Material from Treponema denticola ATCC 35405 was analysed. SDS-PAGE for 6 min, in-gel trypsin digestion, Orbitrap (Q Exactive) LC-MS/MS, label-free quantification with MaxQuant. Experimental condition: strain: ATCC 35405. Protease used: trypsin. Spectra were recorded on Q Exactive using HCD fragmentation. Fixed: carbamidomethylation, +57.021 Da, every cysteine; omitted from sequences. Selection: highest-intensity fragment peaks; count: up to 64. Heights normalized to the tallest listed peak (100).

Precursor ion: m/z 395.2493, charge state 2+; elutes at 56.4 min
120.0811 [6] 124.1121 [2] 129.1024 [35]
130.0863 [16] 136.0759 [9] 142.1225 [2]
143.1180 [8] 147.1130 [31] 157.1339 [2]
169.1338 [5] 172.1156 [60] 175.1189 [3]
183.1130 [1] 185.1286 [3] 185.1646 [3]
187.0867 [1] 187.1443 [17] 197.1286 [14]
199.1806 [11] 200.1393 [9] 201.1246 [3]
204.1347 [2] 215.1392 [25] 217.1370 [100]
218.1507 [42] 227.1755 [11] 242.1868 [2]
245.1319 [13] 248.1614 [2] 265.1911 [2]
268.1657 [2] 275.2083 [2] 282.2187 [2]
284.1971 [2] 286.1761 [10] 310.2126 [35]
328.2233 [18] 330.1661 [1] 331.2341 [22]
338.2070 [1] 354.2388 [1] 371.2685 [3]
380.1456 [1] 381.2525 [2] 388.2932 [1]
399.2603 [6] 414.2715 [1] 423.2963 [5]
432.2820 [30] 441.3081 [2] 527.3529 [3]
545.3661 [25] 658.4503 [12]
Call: MLITLAK
Match probability: 99%
Also possible: -
Modifications: none
Calculated monoisotopic mass: 788.4830 Da
Precursor mass error: +1.3 ppm
Explained intensity: 79%
Protein match: Lipoprotein (TDE_0626, Q73Q18)
Residues: 141-147
Protein's organism: Treponema denticola
Residues the ladder does not order: none
Annotated peaks: y1+ 147.1130; y2+ 218.1507; y3+ 331.2341; y4+ 432.2820; y5+ 545.3661; y6+ 658.4503; b2+ 245.1319; y1-H2O+ 129.1024; y1-NH3+ 130.0863; y2-H2O+ 200.1393; y2-NH3+ 201.1246; y4-H2O+ 414.2715; y5-H2O+ 527.3529; a2+ 217.1370; internal-LA-CO 157.1339; internal-LA 185.1286; internal-IT-CO 187.1443; internal-IT-H2O 197.1286; internal-LI-CO 199.1806; internal-IT 215.1392; internal-LI 227.1755; internal-TLA-H2O 268.1657; internal-TLA 286.1761; internal-LIT-H2O 310.2126; internal-LIT 328.2233; internal-ITLA 399.2603; internal-LITL 441.3081